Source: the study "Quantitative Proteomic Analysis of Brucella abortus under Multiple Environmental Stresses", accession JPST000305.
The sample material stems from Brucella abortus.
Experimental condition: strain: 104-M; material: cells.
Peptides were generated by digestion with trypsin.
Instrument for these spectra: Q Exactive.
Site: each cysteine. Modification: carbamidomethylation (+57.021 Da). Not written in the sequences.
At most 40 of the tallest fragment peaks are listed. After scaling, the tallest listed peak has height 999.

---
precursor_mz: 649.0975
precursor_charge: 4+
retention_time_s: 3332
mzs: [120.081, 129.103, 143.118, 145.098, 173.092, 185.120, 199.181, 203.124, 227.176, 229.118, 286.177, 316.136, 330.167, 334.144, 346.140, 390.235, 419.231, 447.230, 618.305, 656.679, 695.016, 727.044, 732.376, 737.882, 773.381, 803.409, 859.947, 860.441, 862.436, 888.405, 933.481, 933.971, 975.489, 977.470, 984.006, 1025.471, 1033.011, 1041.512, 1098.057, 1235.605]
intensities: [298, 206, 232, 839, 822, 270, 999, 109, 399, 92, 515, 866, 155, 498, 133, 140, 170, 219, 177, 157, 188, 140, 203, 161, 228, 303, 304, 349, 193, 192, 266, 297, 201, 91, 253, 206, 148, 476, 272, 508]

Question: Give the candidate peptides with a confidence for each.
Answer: TAIILDTFLNQKPIHDNGPDKDK [confident]

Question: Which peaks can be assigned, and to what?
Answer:
  120.081 F immonium
  129.103 y1-H2O
  145.098 a2
  173.092 b2
  199.181 int II-CO
  227.176 int II
  229.118 int LD
  286.177 b3
  330.167 int LDT
  390.235 y3
  618.305 y11 2+
  732.376 y19 3+
  773.381 y7
  803.409 y14 2+
  859.947 y15 2+
  860.441 y15 2+ M+1
  888.405 y8
  933.481 y16 2+
  975.489 y17-NH3 2+
  984.006 y17 2+
  1025.471 y9
  1033.011 y18-NH3 2+
  1041.512 y18 2+
  1098.057 y19 2+
  1235.605 y11

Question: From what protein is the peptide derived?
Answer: ATP synthase subunit alpha (atpA, Q57B86), residues 176 to 198.